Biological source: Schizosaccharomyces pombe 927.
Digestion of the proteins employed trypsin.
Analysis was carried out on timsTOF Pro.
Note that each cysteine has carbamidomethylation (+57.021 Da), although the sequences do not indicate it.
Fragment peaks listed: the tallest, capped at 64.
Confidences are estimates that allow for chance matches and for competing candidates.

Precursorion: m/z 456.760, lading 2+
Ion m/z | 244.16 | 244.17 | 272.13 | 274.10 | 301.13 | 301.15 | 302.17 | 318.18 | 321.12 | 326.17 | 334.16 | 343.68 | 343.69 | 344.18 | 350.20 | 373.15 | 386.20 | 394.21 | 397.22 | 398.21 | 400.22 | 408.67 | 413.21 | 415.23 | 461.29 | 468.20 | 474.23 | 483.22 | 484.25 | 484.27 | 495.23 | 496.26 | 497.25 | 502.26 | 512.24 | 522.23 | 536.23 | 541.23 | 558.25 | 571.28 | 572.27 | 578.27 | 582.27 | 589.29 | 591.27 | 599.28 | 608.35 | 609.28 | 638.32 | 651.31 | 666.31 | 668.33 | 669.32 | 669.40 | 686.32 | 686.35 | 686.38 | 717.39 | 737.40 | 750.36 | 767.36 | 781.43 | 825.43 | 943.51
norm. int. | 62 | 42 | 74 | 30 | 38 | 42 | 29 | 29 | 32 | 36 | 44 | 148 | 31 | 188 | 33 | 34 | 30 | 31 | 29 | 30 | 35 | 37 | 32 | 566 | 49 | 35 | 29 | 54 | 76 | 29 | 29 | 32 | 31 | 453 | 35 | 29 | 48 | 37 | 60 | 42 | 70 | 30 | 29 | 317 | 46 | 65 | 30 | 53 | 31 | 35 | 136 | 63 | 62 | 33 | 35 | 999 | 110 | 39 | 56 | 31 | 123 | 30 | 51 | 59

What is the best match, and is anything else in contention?
#1 LLPSSPNGK: 99%

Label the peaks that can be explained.
y3 318.18
y4 415.23
y5 502.26
y6 589.29
y7 686.35
y7^2+ 343.68
y8^2+ 400.22
y3-NH3 301.15
y4-H2O 397.22
y5-H2O 484.25
y6-H2O 571.28
y6-NH3 572.27
y7-H2O 668.33
y7-NH3 669.32
y8-H2O 781.43
int. PSS 272.13
int. PSSPN 483.22

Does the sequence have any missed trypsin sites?
Count: 0.